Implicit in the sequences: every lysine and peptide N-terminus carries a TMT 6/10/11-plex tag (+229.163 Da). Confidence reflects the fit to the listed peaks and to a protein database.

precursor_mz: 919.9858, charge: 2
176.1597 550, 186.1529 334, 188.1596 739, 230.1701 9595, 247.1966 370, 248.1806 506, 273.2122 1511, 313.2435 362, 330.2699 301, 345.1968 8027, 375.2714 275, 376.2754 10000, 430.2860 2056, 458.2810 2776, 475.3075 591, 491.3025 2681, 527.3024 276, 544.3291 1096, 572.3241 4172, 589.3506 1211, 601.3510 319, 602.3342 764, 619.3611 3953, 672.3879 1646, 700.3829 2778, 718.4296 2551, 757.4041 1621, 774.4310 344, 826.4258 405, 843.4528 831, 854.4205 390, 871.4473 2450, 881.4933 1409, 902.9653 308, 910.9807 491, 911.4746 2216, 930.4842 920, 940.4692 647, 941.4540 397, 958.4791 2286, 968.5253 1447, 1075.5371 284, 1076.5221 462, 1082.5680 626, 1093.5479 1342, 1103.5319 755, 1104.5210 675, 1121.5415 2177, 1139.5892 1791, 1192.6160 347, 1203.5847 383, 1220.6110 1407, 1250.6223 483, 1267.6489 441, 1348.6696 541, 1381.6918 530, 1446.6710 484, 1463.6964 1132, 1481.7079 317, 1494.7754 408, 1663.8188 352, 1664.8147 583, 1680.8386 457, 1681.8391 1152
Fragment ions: y1 +K 376.2754; y2 +D 491.3025; y3 +Q 619.3611; y4 +V 718.4296; y5 +Y 881.4933; y6 +S 968.5253; y7 +N 1082.5680; y8 +G 1139.5892; y9 +Q 1267.6489; y10 +N 1381.6918; y11 +L 1494.7754; b1 +D 345.1968; b2 +L 458.2810; b3 +N 572.3241; b4 +Q 700.3829; b5 +G 757.4041; b6 +N 871.4473; b7 +S 958.4791; b8 +Y 1121.5415; b9 +V 1220.6110; b10 +Q 1348.6696; b11 +D 1463.6964; y3-H2O 601.3510; y3-NH3 602.3342; y9-NH3 1250.6223; b6-NH3 854.4205; b7-H2O 940.4692; b7-NH3 941.4540; b8-H2O 1103.5319; b8-NH3 1104.5210; b9-NH3 1203.5847; b11-NH3 1446.6710; a2 430.2860; a3 544.3291; a4 672.3879; a6 843.4528; a7 930.4842; a8 1093.5479; a9 1192.6160; p-H2O²⁺ 910.9807; p-NH3²⁺ 911.4746; intact tag 230.1701
Call: DLNQGNSYVQDK, probability 0.99
Formula: C73[13C]8H129N19[15N]2O27
Calculated monoisotopic mass: 1837.9576 Da
Intensity explained: 87%
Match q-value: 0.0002
Observed mass: 1837.957 Da

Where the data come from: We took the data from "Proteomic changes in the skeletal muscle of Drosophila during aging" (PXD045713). The sample was prepared from Drosophila melanogaster. Recorded for this sample: run type: fraction series; strain: w1118; material: thorax (skeletal muscle), male; mixed conditions: age 1 week and 8 weeks; fraction: 10. Proteins were cut into peptides with trypsin. Spectra from Orbitrap Fusion, fragmentation method HCD.